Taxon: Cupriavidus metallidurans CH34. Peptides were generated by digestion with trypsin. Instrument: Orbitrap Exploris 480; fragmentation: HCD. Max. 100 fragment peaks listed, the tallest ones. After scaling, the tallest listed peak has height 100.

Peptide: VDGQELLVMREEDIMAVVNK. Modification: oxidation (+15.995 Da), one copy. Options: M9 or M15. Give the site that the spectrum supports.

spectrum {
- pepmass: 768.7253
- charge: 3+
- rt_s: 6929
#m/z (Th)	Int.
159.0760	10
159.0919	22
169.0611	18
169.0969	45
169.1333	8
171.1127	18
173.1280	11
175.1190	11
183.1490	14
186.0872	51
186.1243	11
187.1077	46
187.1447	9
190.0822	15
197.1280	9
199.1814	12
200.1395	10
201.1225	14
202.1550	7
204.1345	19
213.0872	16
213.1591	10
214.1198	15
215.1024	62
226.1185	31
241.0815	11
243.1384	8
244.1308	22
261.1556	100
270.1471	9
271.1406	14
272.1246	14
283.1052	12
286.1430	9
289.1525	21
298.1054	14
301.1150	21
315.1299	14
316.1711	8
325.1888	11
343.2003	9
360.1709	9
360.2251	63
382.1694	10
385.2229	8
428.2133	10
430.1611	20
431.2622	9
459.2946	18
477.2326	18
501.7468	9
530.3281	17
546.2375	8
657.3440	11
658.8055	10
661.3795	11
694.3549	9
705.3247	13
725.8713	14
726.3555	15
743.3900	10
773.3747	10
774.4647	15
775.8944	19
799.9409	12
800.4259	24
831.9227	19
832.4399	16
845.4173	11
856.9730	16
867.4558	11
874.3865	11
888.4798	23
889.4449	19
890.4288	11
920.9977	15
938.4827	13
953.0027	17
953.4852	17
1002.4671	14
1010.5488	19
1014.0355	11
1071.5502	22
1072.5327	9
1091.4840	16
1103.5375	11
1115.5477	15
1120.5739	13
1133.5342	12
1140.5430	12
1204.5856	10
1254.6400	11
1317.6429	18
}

Localization to M9 is in line with y6 at 661.3795 and y7 at 774.4647; localization to M15 is not. The site is M9: VDGQELLVM(ox)REEDIMAVVNK.

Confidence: confident
Fragment annotation: 261.1556 (y2), 360.2251 (y3), 215.1024 (b2), 187.1077 (a2), 888.4798 (y15^2), 244.1308 (a3), 301.1150 (int DGQ), 430.1611 (int DGQE), 831.9227 (y14^2), 459.2946 (y4), 953.0027 (y16^2), 530.3281 (y5), 774.4647 (y7), 920.9977 (y16-CH4SO^2), 315.1299 (int GQE), 272.1246 (b3), 661.3795 (y6), 382.1694 (b4-H2O), 428.2133 (int GQEL), 343.2003 (y3-NH3), 316.1711 (int IMA)